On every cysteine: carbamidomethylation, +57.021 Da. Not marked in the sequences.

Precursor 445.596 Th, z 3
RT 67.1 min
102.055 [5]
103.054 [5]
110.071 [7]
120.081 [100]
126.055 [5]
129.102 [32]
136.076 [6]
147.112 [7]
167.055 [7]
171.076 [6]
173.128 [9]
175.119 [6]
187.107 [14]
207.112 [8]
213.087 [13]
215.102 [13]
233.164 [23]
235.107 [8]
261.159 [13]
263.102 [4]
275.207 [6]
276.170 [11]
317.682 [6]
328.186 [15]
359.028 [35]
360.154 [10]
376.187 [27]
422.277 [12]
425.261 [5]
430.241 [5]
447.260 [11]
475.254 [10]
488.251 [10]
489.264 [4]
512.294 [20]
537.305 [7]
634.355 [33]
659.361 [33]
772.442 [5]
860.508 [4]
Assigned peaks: {"y1": 147.112, "y2": 275.207, "y3": 422.277, "y4": 537.305, "y5": 634.355, "y5(2+)": 317.682, "b2": 261.159, "b3": 376.187, "b4": 475.254, "y1-18": 129.102, "a2": 233.164, "a4": 447.260, "internal-DV-28": 187.107, "internal-PD": 213.087, "internal-DV": 215.102, "internal-DF-28": 235.107, "internal-DF": 263.102, "internal-FK": 276.170, "internal-IDV": 328.186, "internal-PDF": 360.154, "internal-PDFK": 488.251, "Imm-F": 120.081}
Interpretation: FIDVLIPDFKK (high, 99%)
Chemical formula: C66H103N13O16; Matched intensity: 69%; Cleavages seen: 8 of 10; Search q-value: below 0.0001; Observed mass: 1333.766 Da

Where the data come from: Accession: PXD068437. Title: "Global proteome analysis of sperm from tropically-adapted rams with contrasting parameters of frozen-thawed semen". The sample was prepared from Ovis aries. The sample: strain: hair sheep. The proteins underwent trypsin digestion. The instrument used was Q Exactive Plus.